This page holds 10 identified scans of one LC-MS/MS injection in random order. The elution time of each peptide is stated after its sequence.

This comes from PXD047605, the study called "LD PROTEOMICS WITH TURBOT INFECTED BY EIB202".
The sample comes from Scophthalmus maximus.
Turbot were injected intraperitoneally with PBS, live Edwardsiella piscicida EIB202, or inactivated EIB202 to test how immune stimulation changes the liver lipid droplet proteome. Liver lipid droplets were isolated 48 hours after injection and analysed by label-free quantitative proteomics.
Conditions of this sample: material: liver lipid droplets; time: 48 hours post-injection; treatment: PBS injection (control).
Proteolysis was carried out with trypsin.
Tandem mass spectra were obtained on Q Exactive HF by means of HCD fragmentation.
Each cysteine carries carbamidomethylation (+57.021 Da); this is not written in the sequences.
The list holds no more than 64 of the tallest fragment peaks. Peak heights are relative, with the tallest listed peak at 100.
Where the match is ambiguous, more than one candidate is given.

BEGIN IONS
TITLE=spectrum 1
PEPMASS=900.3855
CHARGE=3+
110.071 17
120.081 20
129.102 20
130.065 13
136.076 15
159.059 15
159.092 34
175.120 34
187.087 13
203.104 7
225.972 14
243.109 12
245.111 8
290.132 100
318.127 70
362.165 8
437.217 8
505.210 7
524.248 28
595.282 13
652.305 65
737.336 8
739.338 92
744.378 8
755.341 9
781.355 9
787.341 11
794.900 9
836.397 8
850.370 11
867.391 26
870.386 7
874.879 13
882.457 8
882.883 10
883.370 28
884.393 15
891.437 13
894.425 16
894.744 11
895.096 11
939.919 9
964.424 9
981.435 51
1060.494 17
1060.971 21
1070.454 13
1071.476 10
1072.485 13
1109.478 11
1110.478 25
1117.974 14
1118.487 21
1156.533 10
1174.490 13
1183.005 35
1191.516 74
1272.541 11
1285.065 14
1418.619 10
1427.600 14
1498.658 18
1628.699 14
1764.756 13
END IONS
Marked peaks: {"175.12": "y1 +R", "437.22": "y3 +FD", "524.25": "y4 +S", "595.28": "y5 +A", "652.31": "y6 +G", "739.34": "y7 +S", "867.39": "y8 +Q", "981.44": "y9 +N", "1110.48": "y10 +E", "1427.60": "y13 +DTT", "1498.66": "y14 +A", "1764.76": "y16 +HE", "882.88": "y16 2+", "1117.97": "y20 2+", "1191.52": "y21 2+ +F", "318.13": "b2 +MW", "1072.49": "b8", "1272.54": "b10 +EA", "850.37": "y8-NH3", "964.42": "y9-NH3", "1109.48": "y20-NH3 2+", "1183.01": "y21-NH3 2+", "290.13": "a2", "203.10": "internal TT", "243.11": "internal NQ", "110.07": "H immonium", "120.08": "F immonium", "159.09": "W immonium"}
Top hit: MWFDNQIHEADTTENQSGASFDR
Assignment confidence: 0.99
Eluted at 41.7 min

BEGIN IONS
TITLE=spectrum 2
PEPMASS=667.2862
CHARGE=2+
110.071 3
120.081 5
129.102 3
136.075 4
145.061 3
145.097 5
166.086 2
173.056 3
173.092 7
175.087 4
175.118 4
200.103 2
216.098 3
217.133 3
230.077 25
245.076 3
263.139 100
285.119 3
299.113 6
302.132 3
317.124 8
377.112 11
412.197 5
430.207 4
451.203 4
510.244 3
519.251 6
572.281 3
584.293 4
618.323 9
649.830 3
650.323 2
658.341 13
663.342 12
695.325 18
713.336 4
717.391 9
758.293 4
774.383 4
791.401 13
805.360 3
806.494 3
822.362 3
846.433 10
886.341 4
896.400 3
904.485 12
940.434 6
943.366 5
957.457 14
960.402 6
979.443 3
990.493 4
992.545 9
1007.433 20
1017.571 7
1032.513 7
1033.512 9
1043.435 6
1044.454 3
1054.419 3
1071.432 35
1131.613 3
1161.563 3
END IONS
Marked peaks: {"166.09": "y1 +F", "263.14": "y2 +P", "713.34": "y6", "957.46": "y8 +PF", "173.06": "b2 +DG", "230.08": "b3 +G", "377.11": "b4 +M(ox)", "758.29": "b7 +PFH", "943.37": "b9 +QG", "1071.43": "b10 +Q", "430.21": "y4-H2O", "940.43": "y8-NH3", "1007.43": "b10-CH4SO", "145.06": "a2", "1043.44": "a10", "451.20": "internal HQGQ", "510.24": "internal PFHQ", "695.33": "internal PFHQGQ", "110.07": "H immonium", "120.08": "F immonium"}
Top hit: DGGM(ox)PFHQGQPF
Assignment confidence: 0.99
Eluted at 28.3 min

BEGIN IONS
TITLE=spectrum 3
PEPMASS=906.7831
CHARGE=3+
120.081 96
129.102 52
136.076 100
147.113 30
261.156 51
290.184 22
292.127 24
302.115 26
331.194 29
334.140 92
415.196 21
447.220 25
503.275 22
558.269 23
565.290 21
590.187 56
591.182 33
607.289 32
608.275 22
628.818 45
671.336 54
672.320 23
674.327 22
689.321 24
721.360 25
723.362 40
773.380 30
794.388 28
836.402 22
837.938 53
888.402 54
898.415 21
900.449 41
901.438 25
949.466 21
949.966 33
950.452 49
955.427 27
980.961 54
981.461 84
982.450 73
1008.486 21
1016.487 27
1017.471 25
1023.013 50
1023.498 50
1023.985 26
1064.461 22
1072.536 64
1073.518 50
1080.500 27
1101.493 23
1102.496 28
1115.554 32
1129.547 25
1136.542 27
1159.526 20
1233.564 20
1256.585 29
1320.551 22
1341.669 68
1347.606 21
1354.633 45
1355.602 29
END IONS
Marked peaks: {"147.11": "y1 +K", "331.19": "y3 +PS", "773.38": "y7", "888.40": "y8 +N(deam)", "1016.49": "y9 +K", "565.29": "y10 2+ +I", "1341.67": "y12 +PD", "671.34": "y12 2+", "949.47": "y17 2+", "1023.01": "y18 2+ +M(ox)", "1072.54": "y19 2+ +V", "1136.54": "y20 2+ +Q", "334.14": "b3 +ADF", "447.22": "b4 +L", "129.10": "y1-H2O", "120.08": "F immonium", "949.97": "y17 2+ isotope"}
Top hit: ADFLQVM(ox)VQSEIPDIKN(deam)GQEQPSK
Assignment confidence: 0.98
Eluted at 51.8 min

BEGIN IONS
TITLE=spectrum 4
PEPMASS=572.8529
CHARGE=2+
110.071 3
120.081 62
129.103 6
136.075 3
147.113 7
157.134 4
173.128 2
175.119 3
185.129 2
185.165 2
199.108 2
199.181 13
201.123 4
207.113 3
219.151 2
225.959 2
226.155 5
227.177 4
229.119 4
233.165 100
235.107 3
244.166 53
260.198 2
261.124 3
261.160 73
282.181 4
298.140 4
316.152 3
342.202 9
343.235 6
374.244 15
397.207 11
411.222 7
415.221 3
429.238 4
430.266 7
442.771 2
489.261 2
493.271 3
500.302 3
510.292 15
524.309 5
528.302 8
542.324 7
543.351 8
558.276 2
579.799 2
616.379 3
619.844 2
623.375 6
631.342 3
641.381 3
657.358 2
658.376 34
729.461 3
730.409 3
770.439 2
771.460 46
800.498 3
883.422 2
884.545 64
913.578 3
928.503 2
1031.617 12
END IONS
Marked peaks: {"147.11": "y1 +K", "244.17": "y2 +P", "343.24": "y3 +V", "430.27": "y4 +S", "543.35": "y5 +L", "658.38": "y6 +D", "771.46": "y7 +I", "884.55": "y8 +L", "442.77": "y8 2+", "1031.62": "y9 +F", "261.16": "b2 +LF", "374.24": "b3 +L", "129.10": "y1-H2O", "226.16": "y2-H2O", "233.17": "a2", "173.13": "internal LS-CO", "199.18": "internal LI-CO", "201.12": "internal LS", "227.18": "internal LI", "229.12": "internal ID", "298.14": "internal DLS-H2O", "316.15": "internal DLS", "342.20": "internal LID", "415.22": "internal DLSV", "120.08": "F immonium"}
Top hit: LFLIDLSVPK
Assignment confidence: 0.99
Eluted at 73.1 min

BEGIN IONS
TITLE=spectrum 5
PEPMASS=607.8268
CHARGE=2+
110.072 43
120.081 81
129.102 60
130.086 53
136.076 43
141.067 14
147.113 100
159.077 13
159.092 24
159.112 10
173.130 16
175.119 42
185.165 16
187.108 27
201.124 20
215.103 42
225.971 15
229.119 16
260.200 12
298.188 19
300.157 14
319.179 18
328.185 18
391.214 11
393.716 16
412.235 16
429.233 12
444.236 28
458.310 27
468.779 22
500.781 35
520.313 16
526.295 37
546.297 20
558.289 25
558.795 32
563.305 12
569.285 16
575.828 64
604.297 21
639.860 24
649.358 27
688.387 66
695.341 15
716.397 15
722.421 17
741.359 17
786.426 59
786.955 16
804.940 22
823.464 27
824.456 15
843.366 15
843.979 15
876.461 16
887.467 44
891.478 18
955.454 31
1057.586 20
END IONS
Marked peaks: {"147.11": "y1 +K", "260.20": "y2 +L", "520.31": "y4 +M(ox)L", "649.36": "y5 +E", "786.43": "y6 +H", "393.72": "y6 2+", "887.47": "y7 +T", "444.24": "y7 2+", "500.78": "y8 2+ +L", "558.29": "y9 2+ +D", "215.10": "b2 +VD", "328.19": "b3 +L", "429.23": "b4 +T", "695.34": "b6 +HE", "955.45": "b8 +M(ox)L", "129.10": "y1-H2O", "130.09": "y1-NH3", "722.42": "y6-CH4SO", "823.46": "y7-CH4SO", "412.24": "y7-CH4SO 2+", "468.78": "y8-CH4SO 2+", "526.30": "y9-CH4SO 2+", "187.11": "a2", "575.83": "precursor-CH4SO 2+", "110.07": "H immonium", "558.80": "y9 2+ isotope"}
Top hit: VDLTHEM(ox)LLK
Assignment confidence: 0.99
Eluted at 48.4 min

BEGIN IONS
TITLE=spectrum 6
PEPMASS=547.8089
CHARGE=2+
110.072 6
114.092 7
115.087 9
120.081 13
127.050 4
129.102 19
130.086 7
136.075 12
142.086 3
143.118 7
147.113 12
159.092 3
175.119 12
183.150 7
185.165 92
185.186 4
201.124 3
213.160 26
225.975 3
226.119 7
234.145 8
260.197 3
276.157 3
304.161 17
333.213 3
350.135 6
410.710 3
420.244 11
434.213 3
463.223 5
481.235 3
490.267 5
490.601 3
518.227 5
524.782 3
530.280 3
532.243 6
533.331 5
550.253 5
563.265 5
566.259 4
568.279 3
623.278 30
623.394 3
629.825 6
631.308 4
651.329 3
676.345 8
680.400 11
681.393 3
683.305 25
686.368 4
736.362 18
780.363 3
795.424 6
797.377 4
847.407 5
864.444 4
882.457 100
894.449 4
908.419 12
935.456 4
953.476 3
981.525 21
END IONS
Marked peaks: {"147.11": "y1 +K", "234.15": "y2 +S", "333.21": "y3 +V", "420.24": "y4 +S", "533.33": "y5 +L", "680.40": "y6 +F", "795.42": "y7 +D", "882.46": "y8 +S", "981.53": "y9 +V", "213.16": "b2 +IV", "129.10": "y1-H2O", "130.09": "y1-NH3", "864.44": "y8-H2O", "185.17": "a2", "201.12": "internal LS", "350.14": "internal SDF", "120.08": "F immonium"}
Top hit: IVSDFLSVSK
Assignment confidence: 0.99
Eluted at 39.8 min

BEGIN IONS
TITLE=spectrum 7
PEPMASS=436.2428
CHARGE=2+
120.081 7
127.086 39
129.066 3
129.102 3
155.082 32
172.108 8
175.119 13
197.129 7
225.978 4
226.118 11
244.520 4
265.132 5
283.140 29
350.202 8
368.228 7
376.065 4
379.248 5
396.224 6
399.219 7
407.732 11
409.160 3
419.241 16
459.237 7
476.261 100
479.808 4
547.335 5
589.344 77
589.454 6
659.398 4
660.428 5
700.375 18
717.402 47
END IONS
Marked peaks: {"175.12": "y1 +R", "419.24": "y3 +PF", "476.26": "y4 +G", "589.34": "y5 +I", "717.40": "y6 +Q", "407.73": "y7 2+ +P", "155.08": "b2 +GP", "283.14": "b3 +Q", "396.22": "b4 +I", "459.24": "y4-NH3", "700.38": "y6-NH3", "399.22": "y7-NH3 2+", "265.13": "b3-H2O", "127.09": "a2", "368.23": "a4", "226.12": "internal PQ", "120.08": "F immonium"}
Top hit: GPQIGPFR
Assignment confidence: 0.99
Eluted at 58.5 min

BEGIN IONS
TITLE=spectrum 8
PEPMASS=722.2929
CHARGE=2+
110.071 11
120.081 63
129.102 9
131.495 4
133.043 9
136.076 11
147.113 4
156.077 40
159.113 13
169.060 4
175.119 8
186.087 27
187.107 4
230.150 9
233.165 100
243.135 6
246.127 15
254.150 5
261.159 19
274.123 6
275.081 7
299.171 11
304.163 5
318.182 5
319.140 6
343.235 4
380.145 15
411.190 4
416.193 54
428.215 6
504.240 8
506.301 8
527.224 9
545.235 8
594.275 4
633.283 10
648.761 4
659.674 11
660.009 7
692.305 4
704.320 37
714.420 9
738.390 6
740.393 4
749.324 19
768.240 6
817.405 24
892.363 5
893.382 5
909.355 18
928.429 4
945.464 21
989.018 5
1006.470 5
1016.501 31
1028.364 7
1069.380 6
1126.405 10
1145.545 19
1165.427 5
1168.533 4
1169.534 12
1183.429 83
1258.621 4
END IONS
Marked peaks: {"156.08": "y1 +H", "319.14": "y2 +Y", "416.19": "y3 +P", "545.24": "y4 +E", "692.31": "y5 +F", "749.32": "y6 +G", "909.36": "y7 +C", "1069.38": "y8 +C", "1126.41": "y9 +G", "1183.43": "y10 +G", "648.76": "y11 2+ +I", "261.16": "b2 +FI", "318.18": "b3 +G", "527.22": "y4-H2O", "1165.43": "y10-H2O", "233.17": "a2", "275.08": "internal GGC", "110.07": "H immonium", "120.08": "F immonium", "133.04": "C(cam) immonium", "136.08": "Y immonium"}
Top hit: FIGGCCGFEPYH
Assignment confidence: 0.99
Eluted at 36.2 min

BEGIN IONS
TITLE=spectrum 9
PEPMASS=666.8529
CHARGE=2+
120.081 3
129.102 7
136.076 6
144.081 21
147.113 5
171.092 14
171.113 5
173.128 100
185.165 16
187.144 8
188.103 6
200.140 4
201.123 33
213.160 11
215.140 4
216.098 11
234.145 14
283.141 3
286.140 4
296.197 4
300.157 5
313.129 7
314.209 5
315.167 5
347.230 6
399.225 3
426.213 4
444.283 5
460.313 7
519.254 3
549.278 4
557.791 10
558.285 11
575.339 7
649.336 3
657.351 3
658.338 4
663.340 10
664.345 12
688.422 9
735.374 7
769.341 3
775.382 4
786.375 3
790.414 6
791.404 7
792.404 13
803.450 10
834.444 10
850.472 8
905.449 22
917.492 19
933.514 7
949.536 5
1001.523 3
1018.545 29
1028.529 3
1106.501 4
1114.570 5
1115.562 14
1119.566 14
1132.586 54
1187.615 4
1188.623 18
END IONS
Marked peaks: {"147.11": "y1 +K", "234.15": "y2 +S", "347.23": "y3 +L", "460.31": "y4 +L", "575.34": "y5 +D", "688.42": "y6 +L", "803.45": "y7 +D", "917.49": "y8 +N", "1018.55": "y9 +T", "1132.59": "y10 +N", "201.12": "b2 +TV", "315.17": "b3 +N", "129.10": "y1-H2O", "1001.52": "y9-NH3", "1114.57": "y10-H2O", "1115.56": "y10-NH3", "557.79": "y10-H2O 2+", "558.29": "y10-NH3 2+", "173.13": "a2", "658.34": "precursor-NH3 2+", "188.10": "internal NT-CO", "216.10": "internal NT", "296.20": "internal LLS-H2O", "314.21": "internal LLS"}
Top hit: TVNTNDLDLLSK
Assignment confidence: 0.99
Eluted at 38.2 min

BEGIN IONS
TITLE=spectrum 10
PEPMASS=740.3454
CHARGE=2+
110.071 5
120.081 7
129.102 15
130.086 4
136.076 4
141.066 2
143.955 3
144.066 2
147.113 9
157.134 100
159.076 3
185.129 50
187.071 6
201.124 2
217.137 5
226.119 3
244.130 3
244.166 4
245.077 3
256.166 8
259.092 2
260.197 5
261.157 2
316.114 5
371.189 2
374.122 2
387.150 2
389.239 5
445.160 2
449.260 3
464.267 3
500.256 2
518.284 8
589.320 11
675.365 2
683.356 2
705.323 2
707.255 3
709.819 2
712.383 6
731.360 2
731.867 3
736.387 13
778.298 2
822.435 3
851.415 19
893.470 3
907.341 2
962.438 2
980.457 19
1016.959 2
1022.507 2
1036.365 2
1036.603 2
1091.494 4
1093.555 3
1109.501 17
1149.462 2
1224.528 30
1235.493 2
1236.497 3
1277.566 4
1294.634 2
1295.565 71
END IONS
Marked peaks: {"147.11": "y1 +K", "260.20": "y2 +L", "389.24": "y3 +E", "518.28": "y4 +E", "589.32": "y5 +A", "736.39": "y6 +F", "851.42": "y7 +D", "980.46": "y8 +E", "1109.50": "y9 +E", "1224.53": "y10 +D", "1295.57": "y11 +A", "185.13": "b2 +AI", "256.17": "b3 +A", "371.19": "b4 +D", "129.10": "y1-H2O", "130.09": "y1-NH3", "1091.49": "y9-H2O", "157.13": "a2", "159.08": "internal AD-CO", "187.07": "internal AD", "245.08": "internal DE", "259.09": "internal EE", "316.11": "internal ADE", "374.12": "internal DEE", "445.16": "internal ADEE", "120.08": "F immonium"}
Top hit: AIADEEDFAEELK
Assignment confidence: 0.99
Eluted at 40.1 min